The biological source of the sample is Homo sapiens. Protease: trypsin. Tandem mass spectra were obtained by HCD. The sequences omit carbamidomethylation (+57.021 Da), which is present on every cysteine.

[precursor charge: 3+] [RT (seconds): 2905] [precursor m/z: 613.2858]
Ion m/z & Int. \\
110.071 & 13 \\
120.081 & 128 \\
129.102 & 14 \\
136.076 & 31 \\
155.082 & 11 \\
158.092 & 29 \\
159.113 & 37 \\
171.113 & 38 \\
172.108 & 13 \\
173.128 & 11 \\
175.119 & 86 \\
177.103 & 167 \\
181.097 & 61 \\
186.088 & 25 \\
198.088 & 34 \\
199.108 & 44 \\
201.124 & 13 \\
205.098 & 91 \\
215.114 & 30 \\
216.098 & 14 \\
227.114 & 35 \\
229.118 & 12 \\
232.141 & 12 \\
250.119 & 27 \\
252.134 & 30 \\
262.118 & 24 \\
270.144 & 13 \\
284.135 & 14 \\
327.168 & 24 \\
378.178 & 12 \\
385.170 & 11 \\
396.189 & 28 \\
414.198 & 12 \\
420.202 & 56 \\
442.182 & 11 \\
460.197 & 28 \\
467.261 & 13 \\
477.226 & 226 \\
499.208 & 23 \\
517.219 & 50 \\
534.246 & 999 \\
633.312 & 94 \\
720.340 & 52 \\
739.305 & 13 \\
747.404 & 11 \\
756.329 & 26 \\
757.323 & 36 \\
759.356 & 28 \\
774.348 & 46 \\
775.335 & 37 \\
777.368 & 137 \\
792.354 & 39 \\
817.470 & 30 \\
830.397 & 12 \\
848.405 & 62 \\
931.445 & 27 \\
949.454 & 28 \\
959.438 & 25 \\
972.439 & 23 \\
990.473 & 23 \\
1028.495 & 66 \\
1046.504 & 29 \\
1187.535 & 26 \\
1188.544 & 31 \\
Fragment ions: 175.119 = y1 +R, 232.141 = y2 +G, 420.202 = y4 +GM, 477.226 = y5 +G, 534.246 = y6 +G, 633.312 = y7 +V, 720.340 = y8 +S, 777.368 = y9 +G, 848.405 = y10 +A, 949.454 = y11 +T, 1046.504 = y12 +P, 205.098 = b2 +GF, 262.118 = b3 +G, 792.354 = b8, 158.092 = y1-NH3, 215.114 = y2-NH3, 460.197 = y5-NH3, 517.219 = y6-NH3, 759.356 = y9-H2O, 830.397 = y10-H2O, 931.445 = y11-H2O, 1028.495 = y12-H2O, 774.348 = b8-H2O, 775.335 = b8-NH3, 972.439 = b10-H2O, 1187.535 = b13-H2O, 177.103 = a2, 171.113 = int(PT-CO), 173.128 = int(SL-CO), 181.097 = int(PT-H2O), 186.088 = int(GQ), 198.088 = int(QS-H2O), 199.108 = int(PT), 201.124 = int(SL), 216.098 = int(QS), 252.134 = int(PTA-H2O), 270.144 = int(PTA), 327.168 = int(PTAG), 414.198 = int(PTAGS), 120.081 = immonium F, 1188.544 = b13-H2O isotope
Top candidate: GFGQSN[Deamidated]SLPTAGSVGGGMGR
Certainty: 70%
Runners-up: GFGQ[Deamidated]SNSLPTAGSVGGGMGR, probability 30%
These differ only in where the modification sits.
Observed mass: 1836.836 Da